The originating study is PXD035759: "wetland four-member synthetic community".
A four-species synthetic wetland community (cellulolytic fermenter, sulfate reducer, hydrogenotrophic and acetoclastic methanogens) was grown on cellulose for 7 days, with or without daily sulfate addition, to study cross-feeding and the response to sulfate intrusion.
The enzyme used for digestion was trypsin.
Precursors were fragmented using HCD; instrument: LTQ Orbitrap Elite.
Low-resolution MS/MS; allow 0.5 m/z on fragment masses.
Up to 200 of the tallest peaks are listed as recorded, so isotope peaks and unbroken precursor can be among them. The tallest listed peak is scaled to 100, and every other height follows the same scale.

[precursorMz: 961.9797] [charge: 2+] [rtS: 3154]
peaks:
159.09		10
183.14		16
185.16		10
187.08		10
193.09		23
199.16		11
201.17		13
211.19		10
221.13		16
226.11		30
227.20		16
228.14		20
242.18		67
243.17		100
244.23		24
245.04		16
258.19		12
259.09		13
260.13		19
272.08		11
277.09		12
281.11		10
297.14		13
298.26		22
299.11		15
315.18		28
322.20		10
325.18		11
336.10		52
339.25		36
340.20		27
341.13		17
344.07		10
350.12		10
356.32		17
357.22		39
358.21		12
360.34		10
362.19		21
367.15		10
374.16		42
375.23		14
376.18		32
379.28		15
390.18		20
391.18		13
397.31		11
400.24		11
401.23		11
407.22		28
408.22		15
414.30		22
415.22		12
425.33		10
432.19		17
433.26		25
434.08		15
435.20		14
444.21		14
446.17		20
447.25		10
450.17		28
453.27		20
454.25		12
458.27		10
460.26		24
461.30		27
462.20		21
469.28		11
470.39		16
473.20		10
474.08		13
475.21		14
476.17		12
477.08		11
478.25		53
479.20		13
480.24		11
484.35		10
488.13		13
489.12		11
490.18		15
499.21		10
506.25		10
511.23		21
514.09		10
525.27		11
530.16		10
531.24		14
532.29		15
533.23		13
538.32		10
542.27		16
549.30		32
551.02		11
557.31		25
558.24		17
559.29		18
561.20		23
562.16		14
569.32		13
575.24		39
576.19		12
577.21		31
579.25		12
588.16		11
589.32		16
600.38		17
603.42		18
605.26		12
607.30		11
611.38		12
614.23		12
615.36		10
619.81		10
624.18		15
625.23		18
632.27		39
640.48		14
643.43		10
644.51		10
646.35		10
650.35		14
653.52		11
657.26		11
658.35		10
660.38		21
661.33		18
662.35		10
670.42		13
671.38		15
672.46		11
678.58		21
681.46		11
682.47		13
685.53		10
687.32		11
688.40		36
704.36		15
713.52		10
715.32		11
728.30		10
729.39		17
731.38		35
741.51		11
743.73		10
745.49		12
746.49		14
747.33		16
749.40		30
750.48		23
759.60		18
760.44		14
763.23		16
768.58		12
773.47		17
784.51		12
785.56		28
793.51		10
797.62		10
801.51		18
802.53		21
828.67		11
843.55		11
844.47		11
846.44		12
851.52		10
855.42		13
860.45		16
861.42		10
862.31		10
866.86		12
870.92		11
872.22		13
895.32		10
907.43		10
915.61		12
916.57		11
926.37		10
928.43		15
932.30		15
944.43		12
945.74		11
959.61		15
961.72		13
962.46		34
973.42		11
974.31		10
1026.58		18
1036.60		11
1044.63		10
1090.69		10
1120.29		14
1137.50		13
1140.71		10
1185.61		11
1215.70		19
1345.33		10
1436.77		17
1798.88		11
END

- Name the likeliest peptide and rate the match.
  1. GYDAAVTAIEM(ox)ANLLNQL (99%)

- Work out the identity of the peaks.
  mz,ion
193.09,a2
221.13,b2
242.18,y2-H2O
243.17,y2-NH3
260.13,y2
336.10,b3
357.22,y3-NH3
358.21,y3-NH3 M+1
374.16,y3
375.23,y3 M+1
379.28,a4
407.22,b4
450.17,a5
460.26,b5-H2O
469.28,y4-H2O
478.25,b5
479.20,b5 M+1
549.30,a6
559.29,b6-H2O
577.21,b6
600.38,y5
650.35,a7
660.38,b7-H2O
731.38,b8-H2O
749.40,b8
785.56,y7
844.47,b9-H2O
1436.77,b14

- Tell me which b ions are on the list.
  b2, b3, b4, b5, b6, b8 and b14.